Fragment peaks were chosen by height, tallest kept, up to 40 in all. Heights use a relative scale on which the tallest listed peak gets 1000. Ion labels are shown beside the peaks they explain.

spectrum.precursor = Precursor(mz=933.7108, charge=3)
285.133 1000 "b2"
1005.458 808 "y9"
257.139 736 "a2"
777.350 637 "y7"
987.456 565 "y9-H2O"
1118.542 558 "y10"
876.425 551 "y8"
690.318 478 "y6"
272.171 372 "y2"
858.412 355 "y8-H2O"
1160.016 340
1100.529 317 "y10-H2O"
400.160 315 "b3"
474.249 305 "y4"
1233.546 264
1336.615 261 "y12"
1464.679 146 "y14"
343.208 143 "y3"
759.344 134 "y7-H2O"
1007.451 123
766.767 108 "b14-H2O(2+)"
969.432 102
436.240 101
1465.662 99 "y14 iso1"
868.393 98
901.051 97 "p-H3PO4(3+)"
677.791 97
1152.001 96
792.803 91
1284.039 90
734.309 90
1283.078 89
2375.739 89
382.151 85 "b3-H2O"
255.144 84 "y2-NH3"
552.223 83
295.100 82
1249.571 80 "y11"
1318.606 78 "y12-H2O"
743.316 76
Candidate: HFDS[Phospho]TGRSS[Phospho]AEGASMIEVSSEMAPR
Confidence in the match: long shot, 30%
Runners-up: HFDS[Phospho]TGRS[Phospho]SAEGASMIEVSSEMAPR (long shot, 25%); HFDSTGRS[Phospho]S[Phospho]AEGASMIEVSSEMAPR (long shot, 20%); HFDS[Phospho]T[Phospho]GRSSAEGASMIEVSSEMAPR (long shot, 10%)
Neutral mass: 2798.111 Da

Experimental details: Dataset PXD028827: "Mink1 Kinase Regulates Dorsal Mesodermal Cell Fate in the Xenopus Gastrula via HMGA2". Sample from Xenopus tropicalis. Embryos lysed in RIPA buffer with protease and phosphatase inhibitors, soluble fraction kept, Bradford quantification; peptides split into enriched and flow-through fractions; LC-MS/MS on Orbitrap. Conditions of this sample: material: whole embryo lysate, soluble fraction; genotype: wild type; treatment: uninjected control; time: stage 12. Acquired on LTQ Orbitrap Elite.